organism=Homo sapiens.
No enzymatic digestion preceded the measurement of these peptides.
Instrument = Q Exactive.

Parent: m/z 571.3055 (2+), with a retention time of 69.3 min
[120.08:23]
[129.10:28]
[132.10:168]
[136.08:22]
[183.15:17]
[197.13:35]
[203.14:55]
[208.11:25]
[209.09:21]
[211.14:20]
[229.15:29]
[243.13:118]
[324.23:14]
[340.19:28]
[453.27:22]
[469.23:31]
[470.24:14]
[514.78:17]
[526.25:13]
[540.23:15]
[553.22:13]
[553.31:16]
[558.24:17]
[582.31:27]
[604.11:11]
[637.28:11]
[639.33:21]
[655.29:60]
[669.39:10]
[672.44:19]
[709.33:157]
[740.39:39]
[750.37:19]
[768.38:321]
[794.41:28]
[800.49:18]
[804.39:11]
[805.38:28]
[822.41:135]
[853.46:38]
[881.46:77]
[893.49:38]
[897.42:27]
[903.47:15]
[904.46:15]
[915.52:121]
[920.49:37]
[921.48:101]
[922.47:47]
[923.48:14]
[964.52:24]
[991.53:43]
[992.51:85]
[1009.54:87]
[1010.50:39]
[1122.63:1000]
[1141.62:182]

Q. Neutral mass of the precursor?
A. Take the m/z, subtract 1.00728, multiply what remains by 2, and you get 1140.596 Da.

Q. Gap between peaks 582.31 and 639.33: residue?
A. The separation is 57.02, consistent with glycine (G) at residue mass 57.02.

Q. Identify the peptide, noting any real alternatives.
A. IPLEEGELEL (prob. 0.99)

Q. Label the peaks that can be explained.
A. {"y1": 132.10, "a2": 183.15, "b2": 211.14, "y2-H2O": 243.13, "b3": 324.23, "int(PLE)": 340.19, "b4": 453.27, "int(PLEE)": 469.23, "int(PLEEG)": 526.25, "b5": 582.31, "b6": 639.33, "int(PLEEGE)": 655.29, "a7": 740.39, "b7-H2O": 750.37, "b7": 768.38, "a8": 853.46, "b8": 881.46, "b9": 1010.50}

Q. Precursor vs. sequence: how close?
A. Calculation gives m/z 571.3030, hence an error of +4.4 ppm.